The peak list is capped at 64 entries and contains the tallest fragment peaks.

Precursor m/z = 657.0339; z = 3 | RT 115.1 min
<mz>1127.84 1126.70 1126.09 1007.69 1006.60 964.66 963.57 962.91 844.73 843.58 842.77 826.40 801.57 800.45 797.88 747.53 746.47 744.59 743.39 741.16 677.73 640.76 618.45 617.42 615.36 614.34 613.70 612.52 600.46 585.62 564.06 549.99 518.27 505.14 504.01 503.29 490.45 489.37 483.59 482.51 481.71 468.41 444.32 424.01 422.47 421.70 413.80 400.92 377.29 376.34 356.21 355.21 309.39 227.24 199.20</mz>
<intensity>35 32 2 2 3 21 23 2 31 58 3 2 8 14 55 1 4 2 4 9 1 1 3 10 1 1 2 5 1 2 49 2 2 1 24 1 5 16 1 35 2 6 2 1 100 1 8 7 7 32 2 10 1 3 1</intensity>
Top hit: [+229.1629]-TLPAMGYYPEQIK[+229.1629], secure
Mods: a TMT 6/10/11-plex tag on the N-terminus and a TMT 6/10/11-plex tag on K13 | Error: +0.1 ppm | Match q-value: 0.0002 | Measured neutral mass: 1968.080 Da | Order taken from the database: T1-L2, P3-M5
Matched peaks: 376.34 is y1; 489.37 is y2; 617.42 is y3; 746.47 is y4; 843.58 is y5; 422.47 is y5²⁺; 1006.60 is y6; 504.01 is y6²⁺; 444.32 is b2; 743.39 is b5; 800.45 is b6; 400.92 is b6²⁺; 963.57 is b7; 482.51 is b7²⁺; 1126.70 is b8; 564.06 is b8²⁺; 741.16 is b11²⁺; 797.88 is b12²⁺; 377.29 is y1 M+1; 490.45 is y2 M+1; 618.45 is y3 M+1; 744.59 is b5 M+1; 747.53 is y4 M+1; 801.57 is b6 M+1; 844.73 is y5 M+1; 1007.69 is y6 M+1

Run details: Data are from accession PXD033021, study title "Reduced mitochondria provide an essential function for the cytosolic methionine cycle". Source species: Paratrimastix pyriformis. Sample conditions: material: cells; tmt channels: differential centrifugation subcellular fractions (LOPIT). Digested with trypsin. Setup: Orbitrap Fusion, CID. MS2 resolution: low (0.5 m/z tolerance).